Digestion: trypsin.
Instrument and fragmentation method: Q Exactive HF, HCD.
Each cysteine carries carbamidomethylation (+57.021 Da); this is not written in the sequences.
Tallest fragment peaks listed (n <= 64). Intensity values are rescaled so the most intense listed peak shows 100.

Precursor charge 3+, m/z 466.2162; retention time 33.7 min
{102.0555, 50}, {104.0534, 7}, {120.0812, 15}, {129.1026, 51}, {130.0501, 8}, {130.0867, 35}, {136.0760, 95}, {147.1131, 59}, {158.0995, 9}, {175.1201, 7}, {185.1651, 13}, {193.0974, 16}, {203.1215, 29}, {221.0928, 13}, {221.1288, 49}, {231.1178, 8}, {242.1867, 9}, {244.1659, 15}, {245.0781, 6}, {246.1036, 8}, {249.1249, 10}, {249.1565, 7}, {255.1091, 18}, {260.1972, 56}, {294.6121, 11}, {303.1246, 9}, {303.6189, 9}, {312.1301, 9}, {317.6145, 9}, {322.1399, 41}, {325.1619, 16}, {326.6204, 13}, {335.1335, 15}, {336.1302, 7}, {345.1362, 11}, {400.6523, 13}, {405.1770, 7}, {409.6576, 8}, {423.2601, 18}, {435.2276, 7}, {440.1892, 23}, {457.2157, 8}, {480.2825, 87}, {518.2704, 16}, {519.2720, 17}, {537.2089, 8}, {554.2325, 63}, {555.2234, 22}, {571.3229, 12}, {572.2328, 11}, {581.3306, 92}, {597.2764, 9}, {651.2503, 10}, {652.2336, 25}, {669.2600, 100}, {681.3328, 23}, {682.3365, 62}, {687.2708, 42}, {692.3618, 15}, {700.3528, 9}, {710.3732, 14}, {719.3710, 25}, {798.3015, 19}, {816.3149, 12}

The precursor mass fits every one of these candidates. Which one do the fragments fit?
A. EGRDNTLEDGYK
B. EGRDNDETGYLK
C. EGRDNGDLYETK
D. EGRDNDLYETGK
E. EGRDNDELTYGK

Option B, EGRDNDETGYLK. The b and y ion matches total 2 for A, 8 for B, 2 for C, 5 for D and 6 for E.

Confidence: very high, 99%
Explained peaks: 102.0555 a1, 129.1026 y1-H2O, 130.0867 y1-NH3, 136.0760 imm Y, 147.1131 y1, 221.0928 b4-NH3^2, 242.1867 y2-H2O, 245.0781 internal-DE, 260.1972 y2, 322.1399 internal-TGY, 325.1619 b3-H2O, 335.1335 b6-H2O^2, 423.2601 y3, 435.2276 internal-TGYL, 440.1892 b4-H2O, 480.2825 y4, 554.2325 b5-H2O, 581.3306 y5, 597.2764 y10-NH3^2, 669.2600 b6-H2O, 687.2708 b6, 692.3618 y6-H2O, 710.3732 y6, 798.3015 b7-H2O, 816.3149 b7